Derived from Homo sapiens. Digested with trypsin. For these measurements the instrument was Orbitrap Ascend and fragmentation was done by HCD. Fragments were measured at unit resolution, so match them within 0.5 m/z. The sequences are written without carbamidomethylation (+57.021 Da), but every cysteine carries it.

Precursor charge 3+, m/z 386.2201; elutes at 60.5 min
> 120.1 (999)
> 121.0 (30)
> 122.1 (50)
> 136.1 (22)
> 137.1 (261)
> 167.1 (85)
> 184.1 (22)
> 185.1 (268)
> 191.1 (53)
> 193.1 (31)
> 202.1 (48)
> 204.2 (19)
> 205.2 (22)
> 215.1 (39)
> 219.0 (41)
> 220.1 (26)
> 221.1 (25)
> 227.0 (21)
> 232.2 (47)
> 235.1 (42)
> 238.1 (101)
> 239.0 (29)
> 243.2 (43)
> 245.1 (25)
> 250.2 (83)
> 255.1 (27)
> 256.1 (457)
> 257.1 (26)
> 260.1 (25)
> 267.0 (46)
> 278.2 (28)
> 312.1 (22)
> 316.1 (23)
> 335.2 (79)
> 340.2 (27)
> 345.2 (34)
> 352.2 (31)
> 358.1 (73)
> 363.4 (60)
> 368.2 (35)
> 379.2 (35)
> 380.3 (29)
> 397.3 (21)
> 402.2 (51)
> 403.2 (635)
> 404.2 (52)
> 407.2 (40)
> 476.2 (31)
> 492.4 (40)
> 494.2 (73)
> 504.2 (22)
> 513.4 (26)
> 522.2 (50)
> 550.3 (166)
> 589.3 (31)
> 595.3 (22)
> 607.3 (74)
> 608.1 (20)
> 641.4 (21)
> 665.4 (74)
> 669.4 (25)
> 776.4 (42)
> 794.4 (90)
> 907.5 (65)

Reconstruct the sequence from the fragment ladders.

Taking the precursor at m/z 386.2201 with its charge of 3+, we get a neutral mass of 1155.638 Da.

Start at 19.018 (water plus a proton) and follow the y series from the C-terminus:
y? 185.1: +166.1 = an unread stretch
y? 256.1: +71.0 = A
y? 403.2: +147.1 = F
y? 550.3: +147.1 = F
y? 665.4: +115.1 = D
y? 794.4: +129.0 = E
y? 907.5: +113.1 = L/I
Delta (MH+ - last y): 249.1 = an unread stretch

With a proton (1.007) as the starting point, the b ladder from the N-terminus reads:
b? 250.2: +249.2 = an unread stretch
b? 363.4: +113.2 = L/I
b? 492.4: +129.0 = E
b? 607.3: +114.9 = D

Result: [249.2 Da]LEDFFA[166.1 Da], incomplete where a mass is shown. Read L as L or I.

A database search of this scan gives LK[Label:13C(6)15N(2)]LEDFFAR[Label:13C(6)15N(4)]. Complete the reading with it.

LK[Label:13C(6)15N(2)] weighs 249.193, for the gap of 249.2.
R[Label:13C(6)15N(4)] weighs 166.109, for the gap of 166.1.
Peptide mass: 1155.641 Da (calculated).

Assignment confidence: 99%
Fragment assignments: y1 185.1, y2 256.1, y3 403.2, y4 550.3, y5 665.4, y6 794.4, y7 907.5, b2 250.2, b3 363.4, b4 492.4, b5 607.3, y1-H2O 167.1, b2-H2O 232.2, F immonium 120.1, y3 M+1 404.2